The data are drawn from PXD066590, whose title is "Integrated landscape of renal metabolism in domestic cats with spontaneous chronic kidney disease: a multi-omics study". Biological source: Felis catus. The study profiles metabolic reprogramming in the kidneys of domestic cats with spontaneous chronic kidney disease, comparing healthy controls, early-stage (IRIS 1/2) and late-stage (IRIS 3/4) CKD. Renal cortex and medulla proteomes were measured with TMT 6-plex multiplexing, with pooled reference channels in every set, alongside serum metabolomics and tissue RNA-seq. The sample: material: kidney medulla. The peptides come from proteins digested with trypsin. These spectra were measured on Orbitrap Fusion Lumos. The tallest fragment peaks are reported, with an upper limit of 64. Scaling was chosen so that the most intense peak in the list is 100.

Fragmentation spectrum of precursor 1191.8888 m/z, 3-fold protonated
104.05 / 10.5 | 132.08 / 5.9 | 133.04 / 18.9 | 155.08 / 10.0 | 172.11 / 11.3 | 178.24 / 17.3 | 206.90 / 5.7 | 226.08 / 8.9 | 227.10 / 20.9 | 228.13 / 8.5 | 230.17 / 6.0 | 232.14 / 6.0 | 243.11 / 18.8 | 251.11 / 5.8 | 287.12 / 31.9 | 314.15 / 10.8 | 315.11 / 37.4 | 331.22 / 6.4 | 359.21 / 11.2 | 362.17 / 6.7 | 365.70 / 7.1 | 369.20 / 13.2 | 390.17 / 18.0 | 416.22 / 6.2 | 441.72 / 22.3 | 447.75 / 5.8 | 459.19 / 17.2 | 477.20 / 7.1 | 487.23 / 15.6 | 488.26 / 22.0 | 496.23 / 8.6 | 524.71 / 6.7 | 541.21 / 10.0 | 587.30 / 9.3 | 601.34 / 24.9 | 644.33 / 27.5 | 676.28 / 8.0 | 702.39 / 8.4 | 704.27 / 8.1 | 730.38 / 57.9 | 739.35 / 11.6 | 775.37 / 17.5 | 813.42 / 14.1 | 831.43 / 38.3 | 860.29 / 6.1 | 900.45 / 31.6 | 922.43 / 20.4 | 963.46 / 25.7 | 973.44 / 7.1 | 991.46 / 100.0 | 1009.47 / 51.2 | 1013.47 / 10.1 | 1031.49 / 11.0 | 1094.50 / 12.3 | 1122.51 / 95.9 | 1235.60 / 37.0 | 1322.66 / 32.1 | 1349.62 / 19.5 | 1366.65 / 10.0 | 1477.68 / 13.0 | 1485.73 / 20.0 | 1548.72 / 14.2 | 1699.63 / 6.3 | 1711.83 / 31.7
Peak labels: y2 +GR (232.14) | y3 +H (369.20) | y5 +AF (587.30) | y6 +G (644.33) | y7 +M (775.37) | y8 +F (922.43) | y9 +S (1009.47) | y12 +SIL (1322.66) | y13 +Y (1485.73) | y15 +PE (1711.83) | y18²⁺ +PGC[Carbamidomethyl] (1013.47) | b1 +[TMT6plex]-E (359.21) | b2 +E (488.26) | b3 +L (601.34) | b4 +E (730.38) | b5 +T (831.43) | b6 +C[Carbamidomethyl] (991.46) | b7 +M (1122.51) | b9 +IN (1349.62) | b10 +Q (1477.68) | b11 +A (1548.72) | y9-H2O²⁺ (496.23) | b5-H2O (813.42) | b6-H2O (973.44) | a1 (331.22) | a4 (702.39) | a6 (963.46) | a7 (1094.50) | internal PG (155.08) | internal PE (227.10) | internal IN (228.13) | internal NQ (243.11) | internal NQA (314.15) | internal PGC[Carbamidomethyl] (315.11) | internal PEY (390.17) | internal PEYS (477.20) | internal MINQ (487.23) | internal PGC[Carbamidomethyl]PE (541.21) | internal PGC[Carbamidomethyl]PEY (704.27) | immonium M (104.05) | immonium C(cam) (133.04) | cleaved tag (230.17)
Assignment: [TMT6plex]-EELETC[Carbamidomethyl]MINQAPGC[Carbamidomethyl]PEYSILSFMGAFHGR
Conf.: very high, 99%
Molecular formula: C152[13C]4H238N39[15N]O48S4
Mass error: +1.3 ppm
Bonds covered: 20 of 28
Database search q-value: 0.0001
Protein: 4-aminobutyrate aminotransferase, mitochondrial (ABAT, A0ABI7WPM3)
Protein positions: 192-220
Organism: Felis catus
Precursor neutral mass: 3572.645 Da
Order not fixed by the main ion series: I8-N9, P12-C14, P15-E16, S18-L20, A25-F26, G28-R29